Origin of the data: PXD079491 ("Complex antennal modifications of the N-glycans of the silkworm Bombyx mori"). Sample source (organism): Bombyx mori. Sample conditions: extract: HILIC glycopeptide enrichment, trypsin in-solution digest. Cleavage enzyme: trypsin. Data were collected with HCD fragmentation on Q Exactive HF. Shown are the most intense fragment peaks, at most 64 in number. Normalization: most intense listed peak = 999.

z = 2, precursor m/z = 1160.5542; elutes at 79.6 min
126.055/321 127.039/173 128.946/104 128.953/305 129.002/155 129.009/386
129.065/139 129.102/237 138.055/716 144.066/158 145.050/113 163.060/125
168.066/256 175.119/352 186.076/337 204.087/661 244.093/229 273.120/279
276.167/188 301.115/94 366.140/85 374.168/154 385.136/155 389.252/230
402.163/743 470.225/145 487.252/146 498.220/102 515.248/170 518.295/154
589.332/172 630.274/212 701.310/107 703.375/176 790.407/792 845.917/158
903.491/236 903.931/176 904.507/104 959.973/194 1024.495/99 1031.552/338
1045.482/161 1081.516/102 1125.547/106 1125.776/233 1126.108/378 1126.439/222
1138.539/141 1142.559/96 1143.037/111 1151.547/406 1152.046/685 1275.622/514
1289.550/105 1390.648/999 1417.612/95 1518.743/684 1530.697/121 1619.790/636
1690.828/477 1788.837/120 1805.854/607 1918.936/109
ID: TGNEIDATKDDEQISNAEITR
Reliability: firm, 99%
PTMs: none
Chemical formula: C93H154N28O41
Theoretical neutral mass: 2319.0826 Da
Error: +4.8 ppm
Bonds covered: 18 of 20
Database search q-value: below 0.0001
Order taken from the database: T1-G2, D11-E12
Peak annotations: y1 at 175.119, NE internal at 244.093, b3 at 273.120, y2 at 276.167, GNE internal at 301.115, a4 at 374.168, b4-NH3 at 385.136, y3 at 389.252, b4 at 402.163, a5 at 487.252, b5-NH3 at 498.220, b5 at 515.248, y4 at 518.295, y5 at 589.332, b6 at 630.274, b7 at 701.310, y6 at 703.375, y7 at 790.407, y15²⁺ at 845.917, y8 at 903.491, y17²⁺ at 959.973, y18²⁺ at 1024.495, y9 at 1031.552, b10 at 1045.482, y19²⁺ at 1081.516, precursor-H2O²⁺ at 1151.547, precursor-NH3²⁺ at 1152.046, y11 at 1275.622, b12 at 1289.550, y12 at 1390.648, b13 at 1417.612, y13 at 1518.743, b14 at 1530.697, y14 at 1619.790, y15 at 1690.828, y16-NH3 at 1788.837, y16 at 1805.854, y17 at 1918.936